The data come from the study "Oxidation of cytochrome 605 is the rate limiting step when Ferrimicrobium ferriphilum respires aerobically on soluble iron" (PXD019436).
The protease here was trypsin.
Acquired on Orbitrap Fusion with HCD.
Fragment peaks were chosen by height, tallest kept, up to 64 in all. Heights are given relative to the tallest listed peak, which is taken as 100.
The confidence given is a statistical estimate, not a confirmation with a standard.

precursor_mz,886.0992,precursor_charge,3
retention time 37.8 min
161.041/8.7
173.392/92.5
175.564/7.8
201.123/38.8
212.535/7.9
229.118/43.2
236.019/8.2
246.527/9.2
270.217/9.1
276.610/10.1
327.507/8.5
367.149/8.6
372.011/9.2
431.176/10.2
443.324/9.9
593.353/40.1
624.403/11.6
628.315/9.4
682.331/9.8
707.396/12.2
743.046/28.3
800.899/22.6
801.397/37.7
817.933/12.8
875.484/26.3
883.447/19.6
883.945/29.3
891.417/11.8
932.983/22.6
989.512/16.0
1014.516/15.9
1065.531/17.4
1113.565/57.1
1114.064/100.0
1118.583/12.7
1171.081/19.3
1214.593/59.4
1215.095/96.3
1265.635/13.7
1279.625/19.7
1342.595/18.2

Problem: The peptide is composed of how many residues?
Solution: The peptide has 23 residues.

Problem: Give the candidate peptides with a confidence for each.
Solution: VESDPTYVMLQQFENPANPAIHR (prob. 99%)

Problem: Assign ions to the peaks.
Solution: 593.35 -> y5 | 707.40 -> y6 | 875.48 -> y8 | 989.51 -> y9 | 1118.58 -> y10 | 1265.64 -> y11 | 817.93 -> y14^2 | 883.45 -> y15^2 | 932.98 -> y16^2 | 1014.52 -> y17^2 | 1113.57 -> y19^2 | 1171.08 -> y20^2 | 1214.59 -> y21^2 | 229.12 -> b2 | 431.18 -> b4 | 891.42 -> b8 | 201.12 -> a2 | 883.95 -> y15^2 M+1 | 1114.06 -> y19^2 M+1 | 1215.10 -> y21^2 M+1

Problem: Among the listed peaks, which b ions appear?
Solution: b2, b4 and b8.

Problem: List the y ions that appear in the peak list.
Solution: y5, y6, y8, y9, y10, y11, y14, y15, y16, y17, y19, y20 and y21.